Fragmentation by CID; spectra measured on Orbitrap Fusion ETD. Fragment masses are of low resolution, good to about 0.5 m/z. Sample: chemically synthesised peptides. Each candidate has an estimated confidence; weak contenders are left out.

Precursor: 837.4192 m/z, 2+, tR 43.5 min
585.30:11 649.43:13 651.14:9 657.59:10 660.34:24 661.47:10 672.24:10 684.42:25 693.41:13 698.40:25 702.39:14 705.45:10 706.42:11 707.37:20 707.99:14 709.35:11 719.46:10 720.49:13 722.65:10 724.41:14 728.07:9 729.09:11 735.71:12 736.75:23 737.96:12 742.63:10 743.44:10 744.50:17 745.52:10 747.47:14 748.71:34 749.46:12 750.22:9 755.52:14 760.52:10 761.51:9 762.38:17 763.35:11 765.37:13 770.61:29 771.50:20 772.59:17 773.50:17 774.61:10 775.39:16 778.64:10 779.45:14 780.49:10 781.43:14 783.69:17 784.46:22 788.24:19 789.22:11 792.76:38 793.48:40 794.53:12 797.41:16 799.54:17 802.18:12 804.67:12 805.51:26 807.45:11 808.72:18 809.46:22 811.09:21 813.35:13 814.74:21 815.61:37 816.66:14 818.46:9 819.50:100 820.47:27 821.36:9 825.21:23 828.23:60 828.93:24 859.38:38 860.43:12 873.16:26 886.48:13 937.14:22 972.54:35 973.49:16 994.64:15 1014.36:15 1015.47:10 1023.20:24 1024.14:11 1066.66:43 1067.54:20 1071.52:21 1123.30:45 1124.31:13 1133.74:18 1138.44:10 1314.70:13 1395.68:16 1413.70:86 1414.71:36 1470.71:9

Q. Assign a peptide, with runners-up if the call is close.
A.
1. ELSSWVLAQHYVGNA, 99%

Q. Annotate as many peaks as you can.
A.
* 585.30 = b5-18
* 660.34 = y6
* 661.47 = y6 M+1
* 684.42 = b6-18
* 702.39 = b6
* 797.41 = b7-18
* 828.23 = precursor-18(2+)
* 859.38 = y8
* 860.43 = y8 M+1
* 886.48 = b8
* 972.54 = y9
* 973.49 = y9 M+1
* 1071.52 = y10
* 1314.70 = b11
* 1395.68 = b12-18
* 1413.70 = b12
* 1414.71 = b12 M+1
* 1470.71 = b13

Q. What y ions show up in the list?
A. y6, y8, y9 and y10.

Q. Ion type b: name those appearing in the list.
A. b6, b8, b11, b12 and b13.

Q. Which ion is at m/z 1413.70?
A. That's b12 at m/z 1413.70, in other words the first 12 residues (ELSSWVLAQHYV), charge 1+.